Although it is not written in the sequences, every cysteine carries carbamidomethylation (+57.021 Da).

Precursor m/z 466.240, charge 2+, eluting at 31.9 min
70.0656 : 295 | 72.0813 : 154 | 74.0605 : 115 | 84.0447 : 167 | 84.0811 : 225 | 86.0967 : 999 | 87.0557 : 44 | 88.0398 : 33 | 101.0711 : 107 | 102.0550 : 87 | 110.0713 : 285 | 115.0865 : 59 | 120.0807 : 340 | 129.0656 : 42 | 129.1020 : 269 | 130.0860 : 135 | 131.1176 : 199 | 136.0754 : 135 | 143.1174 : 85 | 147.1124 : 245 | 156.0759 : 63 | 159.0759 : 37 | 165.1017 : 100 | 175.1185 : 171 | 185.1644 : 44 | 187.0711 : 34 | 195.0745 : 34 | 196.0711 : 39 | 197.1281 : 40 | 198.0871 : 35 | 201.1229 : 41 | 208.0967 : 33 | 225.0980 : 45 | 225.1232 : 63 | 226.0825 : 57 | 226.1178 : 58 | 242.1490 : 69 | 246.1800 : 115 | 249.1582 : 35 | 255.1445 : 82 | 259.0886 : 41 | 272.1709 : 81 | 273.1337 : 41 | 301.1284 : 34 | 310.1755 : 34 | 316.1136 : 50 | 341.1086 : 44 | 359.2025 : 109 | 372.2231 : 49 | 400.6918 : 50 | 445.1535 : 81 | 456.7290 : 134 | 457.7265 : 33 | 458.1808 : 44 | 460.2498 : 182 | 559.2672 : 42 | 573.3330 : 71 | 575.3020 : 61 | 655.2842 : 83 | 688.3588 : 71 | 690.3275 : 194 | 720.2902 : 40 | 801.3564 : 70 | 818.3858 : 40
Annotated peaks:
* 147.11 = y1+ +K
* 246.18 = y2+ +V
* 575.30 = y5+ +AEE
* 690.33 = y6+ +D
* 818.39 = y7+ +Q
* 242.15 = b2+ +LQ
* 129.10 = y1-H2O+
* 130.09 = y1-NH3+
* 801.36 = y7-NH3+
* 400.69 = y7-H2O++
* 225.12 = b2-NH3+
* 457.73 = p-NH3++
* 316.11 = internal-DAE
* 445.15 = internal-DAEE
* 72.08 = immonium V
* 84.04 = immonium E-H2O
* 84.08 = immonium K-NH3
* 86.10 = immonium L/I
* 88.04 = immonium D
* 101.07 = immonium Q
* 102.06 = immonium E
First choice: LQDAEEVK
Conf.: 0.99
Calculated mass: 930.4658 Da
Intensity explained: 47%
Bonds covered: 5 of 7
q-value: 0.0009

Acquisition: Source species: Mus musculus. Experimental condition: genotype: wild type. Peptides were generated by digestion with trypsin. Instrument and fragmentation method: Q Exactive Plus, HCD.